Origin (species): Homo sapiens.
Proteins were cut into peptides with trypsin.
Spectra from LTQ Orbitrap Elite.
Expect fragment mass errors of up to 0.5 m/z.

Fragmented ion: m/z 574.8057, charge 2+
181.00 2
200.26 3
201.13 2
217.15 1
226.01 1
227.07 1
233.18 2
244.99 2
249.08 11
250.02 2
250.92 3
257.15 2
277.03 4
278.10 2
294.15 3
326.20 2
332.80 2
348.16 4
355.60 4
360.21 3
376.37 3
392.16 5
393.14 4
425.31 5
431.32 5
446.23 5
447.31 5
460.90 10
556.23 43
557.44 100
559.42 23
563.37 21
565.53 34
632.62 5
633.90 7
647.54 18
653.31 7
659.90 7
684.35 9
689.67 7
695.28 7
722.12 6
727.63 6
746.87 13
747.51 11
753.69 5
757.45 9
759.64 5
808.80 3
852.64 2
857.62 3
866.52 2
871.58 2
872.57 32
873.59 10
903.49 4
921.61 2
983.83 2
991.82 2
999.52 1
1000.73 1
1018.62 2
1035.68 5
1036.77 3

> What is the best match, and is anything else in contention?
IYDYNSVIR[+6.0201]
Chance of being right: 0.98

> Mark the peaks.
565.53 = parent-H2O²⁺, 872.57 = y7, 249.08 = a2, 873.59 = y7 13C, 757.45 = y6, 1035.68 = y8, 392.16 = b3, 1036.77 = y8 13C, 376.37 = y3-NH3, 294.15 = y2, 1018.62 = y8-NH3

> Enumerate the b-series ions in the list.
b3.

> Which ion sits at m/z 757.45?
The ion at m/z 757.45 is y6, corresponding to the last 6 residues (YNSVIR), charge 1+.

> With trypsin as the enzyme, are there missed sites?
No missed cleavages.